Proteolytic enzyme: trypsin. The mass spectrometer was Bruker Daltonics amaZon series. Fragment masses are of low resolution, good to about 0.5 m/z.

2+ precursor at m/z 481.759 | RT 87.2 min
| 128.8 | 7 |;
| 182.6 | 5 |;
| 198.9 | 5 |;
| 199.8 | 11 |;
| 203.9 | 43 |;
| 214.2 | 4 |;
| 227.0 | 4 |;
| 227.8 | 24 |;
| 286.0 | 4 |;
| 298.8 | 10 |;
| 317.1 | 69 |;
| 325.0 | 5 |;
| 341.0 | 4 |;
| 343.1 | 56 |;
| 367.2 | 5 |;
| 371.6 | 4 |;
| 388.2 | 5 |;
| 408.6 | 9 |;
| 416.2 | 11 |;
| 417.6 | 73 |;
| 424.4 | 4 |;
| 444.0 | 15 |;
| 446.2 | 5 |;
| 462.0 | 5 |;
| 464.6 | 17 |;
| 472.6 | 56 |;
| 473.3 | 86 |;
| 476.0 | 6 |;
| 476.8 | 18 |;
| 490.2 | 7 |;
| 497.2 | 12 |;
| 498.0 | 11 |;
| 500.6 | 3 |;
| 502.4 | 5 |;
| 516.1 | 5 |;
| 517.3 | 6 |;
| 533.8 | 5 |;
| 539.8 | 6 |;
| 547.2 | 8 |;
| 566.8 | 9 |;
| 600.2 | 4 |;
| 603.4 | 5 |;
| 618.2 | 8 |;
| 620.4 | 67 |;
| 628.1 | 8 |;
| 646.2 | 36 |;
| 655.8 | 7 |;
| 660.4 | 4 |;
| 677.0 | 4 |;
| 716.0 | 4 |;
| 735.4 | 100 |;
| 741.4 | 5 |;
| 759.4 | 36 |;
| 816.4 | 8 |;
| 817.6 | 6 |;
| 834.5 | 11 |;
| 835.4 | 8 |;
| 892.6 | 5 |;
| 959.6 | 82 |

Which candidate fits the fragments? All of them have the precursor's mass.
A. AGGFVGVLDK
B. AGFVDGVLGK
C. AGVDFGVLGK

C

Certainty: firm
What each peak is:
203.9: y2
317.1: y3
325.0: b4-H2O
343.1: b4
416.2: y4
417.6: y8 2+
446.2: y9 2+
472.6: precursor-H2O 2+
473.3: y5
490.2: b5
547.2: b6
603.4: y6-NH3
620.4: y6
628.1: b7-H2O
646.2: b7
735.4: y7
741.4: b8-H2O
759.4: b8
816.4: b9
834.5: y8